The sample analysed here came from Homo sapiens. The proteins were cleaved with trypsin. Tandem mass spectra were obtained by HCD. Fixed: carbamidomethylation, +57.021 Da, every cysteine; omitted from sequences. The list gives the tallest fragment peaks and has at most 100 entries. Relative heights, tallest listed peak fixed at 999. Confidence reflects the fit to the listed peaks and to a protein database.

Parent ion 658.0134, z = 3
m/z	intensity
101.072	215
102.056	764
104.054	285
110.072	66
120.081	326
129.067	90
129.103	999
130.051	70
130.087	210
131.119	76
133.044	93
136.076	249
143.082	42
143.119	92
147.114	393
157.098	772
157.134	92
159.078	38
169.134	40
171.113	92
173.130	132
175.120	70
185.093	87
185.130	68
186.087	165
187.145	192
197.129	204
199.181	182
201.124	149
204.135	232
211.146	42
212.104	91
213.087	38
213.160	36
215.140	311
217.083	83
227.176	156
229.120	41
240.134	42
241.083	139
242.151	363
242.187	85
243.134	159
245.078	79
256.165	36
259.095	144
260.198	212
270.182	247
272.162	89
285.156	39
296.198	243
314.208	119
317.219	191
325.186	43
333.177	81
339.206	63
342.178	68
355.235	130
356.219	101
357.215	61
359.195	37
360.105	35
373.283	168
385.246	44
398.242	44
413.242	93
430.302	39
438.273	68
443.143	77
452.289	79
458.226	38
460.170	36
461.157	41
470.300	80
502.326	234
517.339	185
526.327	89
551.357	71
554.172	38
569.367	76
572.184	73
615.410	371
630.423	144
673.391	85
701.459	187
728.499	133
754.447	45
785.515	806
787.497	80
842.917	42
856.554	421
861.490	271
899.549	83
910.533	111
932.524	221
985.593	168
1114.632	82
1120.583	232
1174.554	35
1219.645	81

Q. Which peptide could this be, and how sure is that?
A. [Carbamyl]-LLQTDDEEEAGLLELLK [99%]

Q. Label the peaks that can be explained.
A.
101.07  immonium Q
102.06  immonium E
129.10  a1
130.09  y1-NH3
147.11  y1
157.10  b1
187.15  y3^2
242.15  AGL internal
242.19  a2
260.20  y2
270.18  b2
355.24  AGLL internal
356.22  LLE internal
360.11  DDE internal
373.28  y3
398.24  b3
413.24  GLLE internal
458.23  LQTD internal
460.17  QTDD internal
461.16  TDDE internal
502.33  y4
615.41  y5
728.50  y6
785.52  y7
842.92  y15-H2O^2
856.55  y8
985.59  y9
1114.63  y10

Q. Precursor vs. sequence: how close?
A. theoretical_mz=658.0089; error=+6.9 ppm.

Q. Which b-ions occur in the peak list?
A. b1, b2 and b3.